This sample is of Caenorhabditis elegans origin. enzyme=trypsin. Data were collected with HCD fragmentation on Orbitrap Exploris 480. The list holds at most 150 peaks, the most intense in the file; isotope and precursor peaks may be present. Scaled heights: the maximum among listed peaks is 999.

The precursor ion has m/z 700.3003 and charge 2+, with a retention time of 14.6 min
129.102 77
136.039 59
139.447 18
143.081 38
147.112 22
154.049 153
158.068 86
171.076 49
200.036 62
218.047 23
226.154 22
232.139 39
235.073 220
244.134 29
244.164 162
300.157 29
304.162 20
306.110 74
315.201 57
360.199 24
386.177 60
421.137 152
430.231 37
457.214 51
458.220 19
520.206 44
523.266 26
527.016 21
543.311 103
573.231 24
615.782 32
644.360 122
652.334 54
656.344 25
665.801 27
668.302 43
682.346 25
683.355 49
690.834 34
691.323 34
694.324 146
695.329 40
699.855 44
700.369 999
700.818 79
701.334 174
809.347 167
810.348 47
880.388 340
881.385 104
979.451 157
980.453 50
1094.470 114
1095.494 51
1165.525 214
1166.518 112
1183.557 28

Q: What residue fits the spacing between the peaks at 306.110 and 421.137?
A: Delta = 115.027; match: aspartate (D) (residue mass 115.027).

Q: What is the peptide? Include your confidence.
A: SM[+15.9949]ADVADGNYQGR (prob. 99%)

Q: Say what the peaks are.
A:
880.388  y8+
235.073  b2+
1165.525  y11+
809.347  y7+
979.451  y9+
421.137  b4+
694.324  y6+
1094.470  y10+
1166.518  y11+ isotope
881.385  y8+ isotope
306.110  b3+
980.453  y9+ isotope
171.076  b2-CH4SO+
810.348  y7+ isotope
520.206  b5+
668.302  precursor-CH4SO++
695.329  y6+ isotope
232.139  y2+
523.266  y4+
360.199  y3+
573.231  b6-H2O+

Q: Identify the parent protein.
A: Mitogen-activated protein kinase kinase kinase nsy-1 (nsy-1, Q21029), residues 633 to 645.

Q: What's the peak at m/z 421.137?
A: The peak at m/z 421.137 comes from b4+, that is, the first 4 residues (SMAD), charge 1+.

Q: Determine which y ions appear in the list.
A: y2, y3, y4, y6, y7, y8, y9, y10 and y11.